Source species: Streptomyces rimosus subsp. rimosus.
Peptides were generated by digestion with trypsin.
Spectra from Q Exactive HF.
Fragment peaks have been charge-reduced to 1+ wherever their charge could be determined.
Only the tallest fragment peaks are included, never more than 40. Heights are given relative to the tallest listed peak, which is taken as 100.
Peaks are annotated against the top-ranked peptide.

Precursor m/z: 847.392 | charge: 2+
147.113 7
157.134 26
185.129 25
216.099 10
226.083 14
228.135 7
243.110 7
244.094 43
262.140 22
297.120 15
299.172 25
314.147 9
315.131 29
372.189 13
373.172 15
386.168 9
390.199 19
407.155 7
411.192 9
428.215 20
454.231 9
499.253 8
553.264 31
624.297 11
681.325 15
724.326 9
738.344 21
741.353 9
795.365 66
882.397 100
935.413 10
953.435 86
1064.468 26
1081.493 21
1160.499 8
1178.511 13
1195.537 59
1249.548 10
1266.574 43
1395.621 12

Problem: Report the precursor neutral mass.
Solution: From (m/z − 1.00728) × 2 we get 1692.769 Da.

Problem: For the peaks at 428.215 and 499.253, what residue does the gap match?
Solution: Subtraction gives 71.038, which matches the residue mass of alanine (A) (71.037).

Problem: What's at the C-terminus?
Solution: Lysine [K].

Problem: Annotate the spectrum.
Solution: 147.11 is y1+ | 157.13 is a2+ | 185.13 is b2+ | 216.10 is int ASG | 226.08 is int NE-H2O | 228.14 is int LN | 243.11 is int NQ | 244.09 is int NE | 262.14 is y2+ | 297.12 is int NEA-H2O | 299.17 is b3+ | 314.15 is int ANQ | 315.13 is int NEA | 372.19 is y3-H2O+ | 373.17 is y3-NH3+ | 390.20 is y3+ | 407.16 is int YQD | 411.19 is b4-NH3+ | 428.22 is b4+ | 499.25 is b5+ | 553.26 is y4+ | 624.30 is y5+ | 681.33 is y6+ | 724.33 is b7-NH3+ | 738.34 is y7+ | 741.35 is b7+ | 795.37 is y8+ | 882.40 is y9+ | 953.44 is y10+ | 1064.47 is y11-NH3+ | 1081.49 is y11+ | 1178.51 is y12-NH3+ | 1195.54 is y12+ | 1249.55 is y13-NH3+ | 1266.57 is y13+ | 1395.62 is y14+

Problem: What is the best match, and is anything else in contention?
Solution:
- ALNEANQASGGGAYQDK, 99%

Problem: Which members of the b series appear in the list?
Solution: b2, b3, b4, b5 and b7.

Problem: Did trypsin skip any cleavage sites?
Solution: There are none.